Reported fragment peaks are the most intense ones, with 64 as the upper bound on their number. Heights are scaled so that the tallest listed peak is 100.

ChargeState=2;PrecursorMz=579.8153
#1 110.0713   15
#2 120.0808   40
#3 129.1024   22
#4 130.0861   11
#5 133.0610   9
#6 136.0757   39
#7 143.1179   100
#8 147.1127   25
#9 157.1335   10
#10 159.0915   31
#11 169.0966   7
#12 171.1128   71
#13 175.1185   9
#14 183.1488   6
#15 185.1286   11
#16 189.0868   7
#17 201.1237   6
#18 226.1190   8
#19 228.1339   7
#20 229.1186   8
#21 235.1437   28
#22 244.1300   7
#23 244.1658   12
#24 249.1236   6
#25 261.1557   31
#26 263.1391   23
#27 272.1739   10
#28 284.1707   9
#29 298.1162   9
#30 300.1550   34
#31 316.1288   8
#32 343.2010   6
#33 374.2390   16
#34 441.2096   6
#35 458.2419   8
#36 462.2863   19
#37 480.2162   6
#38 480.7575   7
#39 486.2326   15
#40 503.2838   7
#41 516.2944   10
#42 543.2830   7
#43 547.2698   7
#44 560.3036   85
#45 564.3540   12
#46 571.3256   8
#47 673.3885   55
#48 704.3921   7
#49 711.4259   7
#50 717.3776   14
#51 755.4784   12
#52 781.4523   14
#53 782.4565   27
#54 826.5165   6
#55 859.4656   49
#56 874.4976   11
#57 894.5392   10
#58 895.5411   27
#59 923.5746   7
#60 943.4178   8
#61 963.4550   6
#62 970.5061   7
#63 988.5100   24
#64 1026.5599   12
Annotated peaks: 147.11 is y1 +K; 261.16 is y2 +N; 374.24 is y3 +I; 503.28 is y4 +E; 560.30 is y5 +G; 673.39 is y6 +I; 859.47 is y7 +W; 988.51 is y8 +E; 171.11 is b2 +GL; 300.16 is b3 +E; 486.23 is b4 +W; 129.10 is y1-H2O; 130.09 is y1-NH3; 244.13 is y2-NH3; 970.51 is y8-H2O; 143.12 is a2; 458.24 is a4; 228.13 is internal-IN; 298.12 is internal-EW-H2O; 316.13 is internal-EW; 159.09 is Imm-W
Candidate sequences:
1) GLEWIGEINK | 99%
Mods: none | Calculated mass: 1157.6081 Da | Mass error: +6.9 ppm | Bonds covered: 8 of 9 | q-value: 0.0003 | Residues the ladder does not order: G1-L2

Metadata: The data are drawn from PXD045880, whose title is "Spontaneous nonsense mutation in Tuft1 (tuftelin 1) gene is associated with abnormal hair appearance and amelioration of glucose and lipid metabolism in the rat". Sample organism: Rattus norvegicus. Sample conditions: strain: BXH6 recombinant inbred; material: liver; genotype: wild type. The peptides come from proteins digested with trypsin. Fragment spectra were generated by HCD and measured on Orbitrap Exploris 480.